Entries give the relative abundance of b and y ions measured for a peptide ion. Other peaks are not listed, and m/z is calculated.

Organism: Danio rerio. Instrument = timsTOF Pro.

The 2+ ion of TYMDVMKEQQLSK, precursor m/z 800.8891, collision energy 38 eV
BEGIN PEAKS
234.1448=83 "y2"
265.1183=100 "b2"
347.2289=56 "y3"
396.1588=16 "b3"
475.2875=81 "y4"
511.1857=69 "b4"
603.3461=50 "y5"
610.2542=52 "b5"
732.3887=14 "y6"
741.2946=41 "b6"
860.4836=39 "y7"
991.5241=61 "y8"
1090.5925=17 "y9"
1205.6195=67 "y10"
1254.5493=62 "b10"
END PEAKS

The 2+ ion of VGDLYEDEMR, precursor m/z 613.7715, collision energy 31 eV
BEGIN PEAKS
272.1241=40 "b3"
306.1594=21 "y2"
385.2082=63 "b4"
435.2020=13 "y3"
548.2715=50 "b5"
550.2289=42 "y4"
679.2715=58 "y5"
842.3349=100 "y6"
1070.4459=15 "y8"
1127.4674=47 "y9"
END PEAKS

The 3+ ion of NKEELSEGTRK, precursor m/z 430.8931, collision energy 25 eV
BEGIN PEAKS
231.1452=18 "y4²⁺"
243.1452=2 "b2"
295.6665=19 "y5²⁺"
303.2139=3 "y2"
339.1825=15 "y6²⁺"
351.1768=8 "b6²⁺"
372.1878=16 "b3"
395.7245=15 "y7²⁺"
404.2616=55 "y3"
444.2089=16 "b8²⁺"
460.2458=20 "y8²⁺"
461.2831=100 "y4"
501.2303=51 "b4"
524.7671=14 "y9²⁺"
572.7833=15 "b10²⁺"
588.8146=25 "y10²⁺"
590.3256=60 "y5"
614.3144=18 "b5"
677.3577=56 "y6"
701.3464=5 "b6"
790.4418=10 "y7"
919.4843=3 "y8"
1048.5270=3 "y9"
END PEAKS

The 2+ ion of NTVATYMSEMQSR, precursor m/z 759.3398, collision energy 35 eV
BEGIN PEAKS
216.0979=26 "b2"
315.1663=66 "b3"
386.2034=38 "b4"
390.2096=53 "y3"
487.2511=64 "b5"
521.2501=45 "y4"
650.2927=64 "y5"
650.3144=12 "b6"
737.3246=100 "y6"
781.3549=51 "b7"
868.3652=68 "y7"
868.3869=25 "b8"
1031.4285=58 "y8"
1132.4762=26 "y9"
1203.5133=33 "y10"
1302.5817=25 "y11"
END PEAKS

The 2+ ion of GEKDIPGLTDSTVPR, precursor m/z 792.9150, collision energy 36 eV
BEGIN PEAKS
272.1717=17 "y2"
315.1663=35 "b3"
371.2401=21 "y3"
430.1932=100 "b4"
472.2878=23 "y4"
543.2773=72 "b5"
559.3198=29 "y5"
640.3301=9 "b6"
674.3468=29 "y6"
697.3515=32 "b7"
775.3945=21 "y7"
810.4356=26 "b8"
888.4785=5 "y8"
945.5000=8 "y9"
1042.5527=65 "y10"
1155.6368=8 "y11"
1214.5900=4 "b12"
1270.6638=10 "y12"
END PEAKS

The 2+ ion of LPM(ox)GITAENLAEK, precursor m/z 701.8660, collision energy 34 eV
BEGIN PEAKS
276.1554=21 "y2"
347.1925=64 "y3"
415.2010=89 "b4"
528.2850=57 "b5"
574.3195=87 "y5"
629.3327=100 "b6"
700.3698=79 "b7"
703.3621=100 "y6"
774.3992=40 "y7"
875.4469=66 "y8"
943.4553=19 "b9"
988.5309=47 "y9"
1045.5524=55 "y10"
1192.5878=45 "y11"
END PEAKS

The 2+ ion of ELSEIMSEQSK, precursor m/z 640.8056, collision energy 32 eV
BEGIN PEAKS
234.1448=18 "y2"
243.1339=20 "b2"
330.1660=19 "b3"
362.2034=17 "y3"
459.2086=23 "b4"
491.2460=17 "y4"
572.2926=7 "b5"
578.2780=48 "y5"
703.3331=9 "b6"
709.3185=100 "y6"
822.4026=30 "y7"
951.4452=12 "y8"
1038.4772=28 "y9"
1151.5613=11 "y10"
END PEAKS

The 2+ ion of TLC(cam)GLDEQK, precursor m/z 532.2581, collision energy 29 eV
BEGIN PEAKS
275.1714=9 "y2"
375.1697=14 "b3"
404.2140=17 "y3"
432.1911=9 "b4"
519.2409=20 "y4"
545.2752=7 "b5"
632.3250=12 "y5"
660.3021=3 "b6"
689.3464=69 "y6"
789.3447=11 "b7"
849.3771=100 "y7"
962.4612=8 "y8"
END PEAKS

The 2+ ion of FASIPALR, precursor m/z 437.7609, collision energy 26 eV
BEGIN PEAKS
219.1128=18 "b2"
306.1448=19 "b3"
359.2401=10 "y3"
456.2929=26 "y4"
569.3770=27 "y5"
587.3188=4 "b6"
656.4090=29 "y6"
727.4461=100 "y7"
END PEAKS

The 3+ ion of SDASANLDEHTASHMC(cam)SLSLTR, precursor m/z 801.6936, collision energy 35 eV
BEGIN PEAKS
274.1034=49 "b3"
276.1666=45 "y2"
361.1354=81 "b4"
389.2507=62 "y3"
432.1725=21 "b5"
476.2827=12 "y4"
484.2386=14 "y8²⁺"
546.2155=51 "b6"
552.7681=51 "y9²⁺"
571.2415=65 "b11²⁺"
589.3668=32 "y5"
596.2841=52 "y10²⁺"
631.8026=36 "y11²⁺"
659.2995=32 "b7"
676.3988=59 "y6"
682.3265=72 "y12²⁺"
718.8055=33 "b14²⁺"
750.8560=45 "y13²⁺"
774.3264=24 "b8"
784.3257=100 "b15²⁺"
815.3773=51 "y14²⁺"
836.4294=54 "y7"
864.3411=56 "b16²⁺"
872.8907=41 "y15²⁺"
903.3690=11 "b9"
907.8571=48 "b17²⁺"
929.4327=44 "y16²⁺"
964.3991=36 "b18²⁺"
967.4700=13 "y8"
986.4542=65 "y17²⁺"
1021.9728=36 "y18²⁺"
1064.4572=11 "b20²⁺"
1065.4888=46 "y19²⁺"
1101.0073=62 "y20²⁺"
1104.5288=11 "y9"
1141.4756=49 "b11"
1158.5208=38 "y21²⁺"
1262.5980=13 "y11"
1363.6456=25 "y12"
END PEAKS

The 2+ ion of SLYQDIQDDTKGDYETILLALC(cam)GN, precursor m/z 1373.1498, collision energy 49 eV
BEGIN PEAKS
350.1129=46 "y3"
463.1969=100 "y4"
534.2341=49 "y5"
607.2722=39 "b5"
647.3181=24 "y6"
720.3563=35 "b6"
760.4022=21 "y7"
848.4149=18 "b7"
873.4863=27 "y8"
963.4418=17 "b8"
974.5339=11 "y9"
1078.4688=10 "b9"
1179.5165=56 "b10"
END PEAKS

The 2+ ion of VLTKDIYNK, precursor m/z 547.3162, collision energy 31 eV
BEGIN PEAKS
213.1598=4 "b2"
261.1557=18 "y2"
314.2074=5 "b3"
424.2191=28 "y3"
442.3024=4 "b4"
537.3031=19 "y4"
557.3293=18 "b5"
652.3301=43 "y5"
670.4134=11 "b6"
780.4250=34 "y6"
833.4767=7 "b7"
881.4727=100 "y7"
947.5197=3 "b8"
994.5568=15 "y8"
END PEAKS